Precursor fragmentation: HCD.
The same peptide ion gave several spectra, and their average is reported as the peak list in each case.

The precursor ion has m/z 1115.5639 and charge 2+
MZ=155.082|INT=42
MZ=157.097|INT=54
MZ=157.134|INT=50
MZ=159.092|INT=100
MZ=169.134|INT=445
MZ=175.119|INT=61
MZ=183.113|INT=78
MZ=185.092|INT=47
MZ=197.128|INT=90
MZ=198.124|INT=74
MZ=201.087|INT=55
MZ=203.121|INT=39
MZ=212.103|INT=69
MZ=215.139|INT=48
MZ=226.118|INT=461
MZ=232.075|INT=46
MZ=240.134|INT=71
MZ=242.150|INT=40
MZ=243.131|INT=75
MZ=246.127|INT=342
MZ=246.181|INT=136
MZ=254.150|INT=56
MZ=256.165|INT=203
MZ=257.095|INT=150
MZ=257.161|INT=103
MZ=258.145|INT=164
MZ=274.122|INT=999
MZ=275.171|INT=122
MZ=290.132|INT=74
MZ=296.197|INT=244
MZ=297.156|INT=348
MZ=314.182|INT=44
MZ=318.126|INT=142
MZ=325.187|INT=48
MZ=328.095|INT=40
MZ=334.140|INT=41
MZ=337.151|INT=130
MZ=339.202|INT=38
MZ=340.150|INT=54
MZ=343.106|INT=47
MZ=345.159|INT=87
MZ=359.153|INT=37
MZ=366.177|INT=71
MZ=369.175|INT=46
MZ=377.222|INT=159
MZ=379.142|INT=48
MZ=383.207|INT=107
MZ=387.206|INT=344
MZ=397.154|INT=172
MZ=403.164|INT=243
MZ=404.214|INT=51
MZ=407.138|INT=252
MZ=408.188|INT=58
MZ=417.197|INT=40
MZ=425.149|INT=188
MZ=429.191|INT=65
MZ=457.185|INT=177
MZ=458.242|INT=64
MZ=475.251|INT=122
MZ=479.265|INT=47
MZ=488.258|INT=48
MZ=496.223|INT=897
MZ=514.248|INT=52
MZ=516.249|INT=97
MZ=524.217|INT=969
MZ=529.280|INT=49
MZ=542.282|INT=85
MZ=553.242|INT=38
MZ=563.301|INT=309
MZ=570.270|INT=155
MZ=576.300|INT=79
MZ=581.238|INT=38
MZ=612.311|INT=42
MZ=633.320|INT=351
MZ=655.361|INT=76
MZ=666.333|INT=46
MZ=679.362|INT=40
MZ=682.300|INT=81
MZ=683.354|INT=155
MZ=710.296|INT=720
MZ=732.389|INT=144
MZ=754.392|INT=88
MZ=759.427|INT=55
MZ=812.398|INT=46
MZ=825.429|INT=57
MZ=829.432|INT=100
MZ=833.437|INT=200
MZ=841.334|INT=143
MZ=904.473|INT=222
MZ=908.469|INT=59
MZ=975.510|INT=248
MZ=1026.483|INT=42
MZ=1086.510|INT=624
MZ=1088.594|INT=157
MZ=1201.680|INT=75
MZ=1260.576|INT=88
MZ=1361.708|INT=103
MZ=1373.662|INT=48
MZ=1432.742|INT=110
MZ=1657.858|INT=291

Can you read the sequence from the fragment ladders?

Given a precursor m/z of 1115.5639 and a charge of 2+, the neutral mass equals 2229.113 Da.

y series | from C-terminus | start H2O + H+ (19.018):
y2 275.171: +256.153 = possibly K + Q (order not shown)
y3 404.214: +129.043 = E
y4 475.251: +71.037 = A
y5 576.300: +101.049 = T
y6 633.320: +57.020 = G
y7 732.389: +99.069 = V
y8 833.437: +101.048 = T
y9 904.473: +71.036 = A
y10 975.510: +71.037 = A
y11 1088.594: +113.084 = L/I
y12 1201.680: +113.086 = L/I
y? 1361.708: +160.028 = possibly C + G (order not shown)
y? 1432.742: +71.034 = A
y? 1657.858: +225.116 = possibly P + Q (order not shown)
From the end of the y ladder to the whole peptide (MH+): 572.26 = a gap, not read here

With a proton (1.007) as the starting point, the b ladder from the N-terminus reads:
b2 274.122: +273.115 = possibly S + W (order not shown)
b3 387.206: +113.084 = L/I

Joining the ladders at b 387.206 and y 1657.858: 186.06 = possibly W, or A + D, or E + G (order not shown)

These steps get as far as [gap 273.115]L[gap 186.06][gap 225.116]A[gap 160.028]LLAATVGTAE[gap 256.153], leaving the gaps open. Each L may be isoleucine.

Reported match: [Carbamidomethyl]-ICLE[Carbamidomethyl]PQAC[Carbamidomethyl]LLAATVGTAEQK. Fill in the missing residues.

Gap 273.115 -> [Carbamidomethyl]-IC (273.115)
Gap 186.06 -> E[Carbamidomethyl] (186.064)
Gap 225.116 -> PQ (225.111)
Gap 160.028 -> C[Carbamidomethyl] (160.031)
Gap 256.153 -> QK (256.154)
Peptide mass: 2229.113 Da (calculated).

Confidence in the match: near certain
Ions assigned:
275.171	y2 +QK
404.214	y3 +E
475.251	y4 +A
576.300	y5 +T
633.320	y6 +G
732.389	y7 +V
833.437	y8 +T
904.473	y9 +A
975.510	y10 +A
488.258	y10++
1088.594	y11 +L
1201.680	y12 +L
1361.708	y13 +C[Carbamidomethyl]
1432.742	y14 +A
1657.858	y16 +PQ
829.432	y16++
274.122	b2 +[Carbamidomethyl]-IC
387.206	b3 +L
257.161	y2-H2O
258.145	y2-NH3
246.127	a2
256.165	int. LAA
297.156	int. PQA
345.159	int. AC[Carbamidomethyl]L
359.153	int. GTAE
403.164	int. CLE[Carbamidomethyl]
457.185	int. PQAC[Carbamidomethyl]
458.242	int. AC[Carbamidomethyl]LL
570.270	int. PQAC[Carbamidomethyl]L
683.354	int. PQAC[Carbamidomethyl]LL